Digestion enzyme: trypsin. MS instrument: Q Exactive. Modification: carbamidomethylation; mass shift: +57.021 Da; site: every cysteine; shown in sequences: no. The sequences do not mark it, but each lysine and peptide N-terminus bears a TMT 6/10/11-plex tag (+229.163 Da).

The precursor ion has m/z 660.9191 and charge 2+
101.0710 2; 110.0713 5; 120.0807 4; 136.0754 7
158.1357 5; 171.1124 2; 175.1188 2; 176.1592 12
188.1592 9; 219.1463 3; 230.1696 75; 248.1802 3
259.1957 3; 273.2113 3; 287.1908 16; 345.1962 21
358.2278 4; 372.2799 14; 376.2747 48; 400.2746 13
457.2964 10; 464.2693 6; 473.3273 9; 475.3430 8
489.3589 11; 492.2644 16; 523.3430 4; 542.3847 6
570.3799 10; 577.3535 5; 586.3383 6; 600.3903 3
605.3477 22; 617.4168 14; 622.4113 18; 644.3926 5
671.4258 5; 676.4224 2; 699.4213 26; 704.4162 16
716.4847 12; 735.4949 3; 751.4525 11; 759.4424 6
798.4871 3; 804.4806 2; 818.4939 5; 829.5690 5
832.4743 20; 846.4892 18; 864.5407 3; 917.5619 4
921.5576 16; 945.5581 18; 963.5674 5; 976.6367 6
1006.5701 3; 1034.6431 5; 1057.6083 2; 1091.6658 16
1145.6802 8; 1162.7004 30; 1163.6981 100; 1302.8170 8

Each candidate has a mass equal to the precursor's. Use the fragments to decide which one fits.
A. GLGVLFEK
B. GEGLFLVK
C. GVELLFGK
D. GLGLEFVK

D: GLGLEFVK.

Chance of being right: 85%
Next best: GIGLEFVK 15%
Ions assigned for the leading candidate:
376.2747 → y1
475.3430 → y2
622.4113 → y3
751.4525 → y4
864.5407 → y5
921.5576 → y6
1034.6431 → y7
287.1908 → b1
400.2746 → b2
457.2964 → b3
570.3799 → b4
699.4213 → b5
846.4892 → b6
945.5581 → b7
259.1957 → a1
372.2799 → a2
542.3847 → a4
671.4258 → a5
818.4939 → a6
917.5619 → a7
120.0807 → immonium F
230.1696 → whole tag